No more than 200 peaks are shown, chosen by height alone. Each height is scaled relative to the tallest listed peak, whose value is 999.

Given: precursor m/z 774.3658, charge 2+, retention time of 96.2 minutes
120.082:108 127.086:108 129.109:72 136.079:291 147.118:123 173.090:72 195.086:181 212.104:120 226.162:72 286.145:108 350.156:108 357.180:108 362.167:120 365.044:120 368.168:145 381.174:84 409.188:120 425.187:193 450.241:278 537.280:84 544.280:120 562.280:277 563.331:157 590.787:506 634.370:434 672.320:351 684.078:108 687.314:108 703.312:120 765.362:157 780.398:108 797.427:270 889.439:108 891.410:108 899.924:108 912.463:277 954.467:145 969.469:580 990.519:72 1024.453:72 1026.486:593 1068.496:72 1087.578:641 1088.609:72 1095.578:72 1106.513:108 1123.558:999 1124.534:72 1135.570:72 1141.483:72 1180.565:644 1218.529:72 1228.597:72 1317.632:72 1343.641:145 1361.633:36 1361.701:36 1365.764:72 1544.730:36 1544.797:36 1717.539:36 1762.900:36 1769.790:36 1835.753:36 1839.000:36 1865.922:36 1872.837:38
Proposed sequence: GFYGPGGDYALFAGR 99%
Mods: none
Molecular formula: C73H98N18O20
Mass error: -2.2 ppm
Intensity explained: 59%
Bonds covered: 10 of 14
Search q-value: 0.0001
Stretches of unproven order: G1-F2, F12-R15
Assignments:
120.08	immonium F
212.10	int. GPG
286.15	y3-NH3
350.16	b3-H2O
425.19	b4
450.24	y4
562.28	y11++
563.33	y5
590.79	y12++
634.37	y6
672.32	y13++
765.36	parent-H2O++
780.40	y7-NH3
797.43	y7
912.46	y8
969.47	y9
1026.49	y10
1106.51	y11-NH3
1123.56	y11
1180.57	y12
1343.64	y13

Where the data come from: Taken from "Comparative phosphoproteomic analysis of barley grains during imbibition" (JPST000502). Experimental condition: organism: Hordeum vulgare; strain: Golden Promise; material: embryo; extract: phosphopeptide enrichment (HAMMOC, titania). The digest was prepared with trypsin. Analysis was carried out on TripleTOF 5600.